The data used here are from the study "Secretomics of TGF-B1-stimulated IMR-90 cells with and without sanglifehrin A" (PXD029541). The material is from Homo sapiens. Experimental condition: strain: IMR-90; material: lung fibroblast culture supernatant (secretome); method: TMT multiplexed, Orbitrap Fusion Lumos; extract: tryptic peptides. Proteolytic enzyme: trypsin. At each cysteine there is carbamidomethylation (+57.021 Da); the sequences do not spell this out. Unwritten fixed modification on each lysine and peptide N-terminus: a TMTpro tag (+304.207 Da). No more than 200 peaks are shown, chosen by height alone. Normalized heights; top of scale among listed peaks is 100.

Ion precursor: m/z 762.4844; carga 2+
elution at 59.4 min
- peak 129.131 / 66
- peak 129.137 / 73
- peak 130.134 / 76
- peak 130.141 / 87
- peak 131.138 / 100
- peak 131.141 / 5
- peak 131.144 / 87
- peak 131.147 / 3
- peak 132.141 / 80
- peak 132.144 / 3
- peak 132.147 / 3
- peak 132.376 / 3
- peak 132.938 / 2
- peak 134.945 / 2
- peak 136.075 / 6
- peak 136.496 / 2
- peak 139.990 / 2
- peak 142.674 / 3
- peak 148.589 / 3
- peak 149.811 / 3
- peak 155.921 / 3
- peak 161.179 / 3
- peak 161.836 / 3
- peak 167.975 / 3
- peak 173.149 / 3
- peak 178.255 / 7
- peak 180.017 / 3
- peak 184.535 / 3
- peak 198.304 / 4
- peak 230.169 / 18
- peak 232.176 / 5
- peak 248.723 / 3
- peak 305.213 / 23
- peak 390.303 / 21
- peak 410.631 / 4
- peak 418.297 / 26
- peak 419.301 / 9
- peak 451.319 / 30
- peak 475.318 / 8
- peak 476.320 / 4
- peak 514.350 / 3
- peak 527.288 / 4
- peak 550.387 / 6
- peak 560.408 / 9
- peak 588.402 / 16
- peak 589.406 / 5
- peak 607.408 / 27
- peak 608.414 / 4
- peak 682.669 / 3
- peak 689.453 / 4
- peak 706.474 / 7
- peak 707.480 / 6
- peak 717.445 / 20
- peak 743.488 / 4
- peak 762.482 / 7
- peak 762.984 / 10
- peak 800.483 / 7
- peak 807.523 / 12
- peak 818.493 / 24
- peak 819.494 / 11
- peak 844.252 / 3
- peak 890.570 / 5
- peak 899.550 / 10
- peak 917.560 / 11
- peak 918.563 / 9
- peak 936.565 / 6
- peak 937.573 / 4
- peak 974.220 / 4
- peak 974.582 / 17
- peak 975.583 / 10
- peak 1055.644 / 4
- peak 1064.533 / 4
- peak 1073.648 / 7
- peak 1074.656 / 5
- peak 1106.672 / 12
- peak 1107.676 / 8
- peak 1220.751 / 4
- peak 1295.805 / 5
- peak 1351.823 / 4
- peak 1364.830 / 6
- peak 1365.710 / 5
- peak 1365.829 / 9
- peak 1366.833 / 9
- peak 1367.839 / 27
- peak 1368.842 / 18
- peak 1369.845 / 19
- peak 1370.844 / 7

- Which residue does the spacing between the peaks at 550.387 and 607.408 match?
  The gap comes to 57.021. The residue that fits is glycine (G), residue mass 57.021.

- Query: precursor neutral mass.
  It is 1522.954 Da, since (m/z − 1.00728) × 2 gives that value.

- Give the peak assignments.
  y1 451.32, y2 550.39, y3 607.41, y4 706.47, y5 807.52, y6 936.57, y8 1106.67, b1 418.30, b2 475.32, b3 588.40, b4 717.45, b5 818.49, b6 917.56, b7 974.58, b8 1073.65, y4-NH3 689.45, b5-H2O 800.48, b6-H2O 899.55, b8-H2O 1055.64, a1 390.30, a3 560.41, p^2+ 762.48, cleaved tag 305.21, reporter 129.13, reporter 129.14, reporter 130.13, reporter 130.14, reporter 131.14, reporter 131.14, reporter 131.14, reporter 131.15, reporter 132.14, reporter 132.14, reporter 132.15, b1 isotope 419.30, b2 isotope 476.32, b3 isotope 589.41, y3 isotope 608.41, y4 isotope 707.48, p^2+ isotope 762.98, b5 isotope 819.49, b6 isotope 918.56, y6 isotope 937.57, b7 isotope 975.58, b8 isotope 1074.66, y8 isotope 1107.68

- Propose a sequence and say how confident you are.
  IGLETVGVK
Assignment confidence: 0.99
Could also be: none

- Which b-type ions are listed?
  b1, b2, b3, b4, b5, b6, b7 and b8.

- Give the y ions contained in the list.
  y1, y2, y3, y4, y5, y6 and y8.